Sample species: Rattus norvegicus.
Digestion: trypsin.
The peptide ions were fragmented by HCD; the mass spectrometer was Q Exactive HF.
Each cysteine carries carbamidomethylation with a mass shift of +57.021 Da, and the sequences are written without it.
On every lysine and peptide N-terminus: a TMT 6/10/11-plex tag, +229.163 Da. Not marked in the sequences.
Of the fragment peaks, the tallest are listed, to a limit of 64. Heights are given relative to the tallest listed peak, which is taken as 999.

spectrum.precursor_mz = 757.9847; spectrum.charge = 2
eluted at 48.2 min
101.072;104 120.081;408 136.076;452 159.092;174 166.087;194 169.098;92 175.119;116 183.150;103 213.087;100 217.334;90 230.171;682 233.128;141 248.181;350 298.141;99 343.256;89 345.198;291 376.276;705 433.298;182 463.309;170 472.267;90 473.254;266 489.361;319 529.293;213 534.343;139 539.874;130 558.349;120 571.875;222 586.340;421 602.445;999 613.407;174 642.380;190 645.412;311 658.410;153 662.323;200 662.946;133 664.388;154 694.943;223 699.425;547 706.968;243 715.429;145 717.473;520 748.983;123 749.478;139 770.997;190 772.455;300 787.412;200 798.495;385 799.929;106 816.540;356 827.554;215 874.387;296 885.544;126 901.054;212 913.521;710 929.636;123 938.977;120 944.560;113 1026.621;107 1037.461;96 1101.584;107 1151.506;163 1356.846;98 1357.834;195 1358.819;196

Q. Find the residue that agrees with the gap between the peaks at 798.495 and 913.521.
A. The separation is 115.026, consistent with asparagine (N) with deamidation at residue mass 115.027.

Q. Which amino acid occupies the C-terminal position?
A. K = lysine.

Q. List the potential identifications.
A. {"DQLIVN[Deamidated]LLK": "very strong, 99%"}

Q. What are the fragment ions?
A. y3 at 602.445, b6 at 913.521, y1 at 376.276, intact tag at 230.171, b4 at 699.425, y4 at 717.473, b3 at 586.340, b5 at 798.495, y5 at 816.540, y2 at 489.361, b1 at 345.198, b2 at 473.254, precursor-H2O²⁺ at 748.983, a3 at 558.349, imm. Q at 101.072

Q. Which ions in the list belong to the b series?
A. b1, b2, b3, b4, b5 and b6.

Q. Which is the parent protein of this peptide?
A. L-lactate dehydrogenase A chain (Ldha, P04642), residues 6 to 14; number of other genes with the same peptide: 3.

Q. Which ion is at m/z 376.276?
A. m/z 376.276 is y1: the last residue (K), charge 1+.

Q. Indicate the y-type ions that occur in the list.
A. y1, y2, y3, y4 and y5.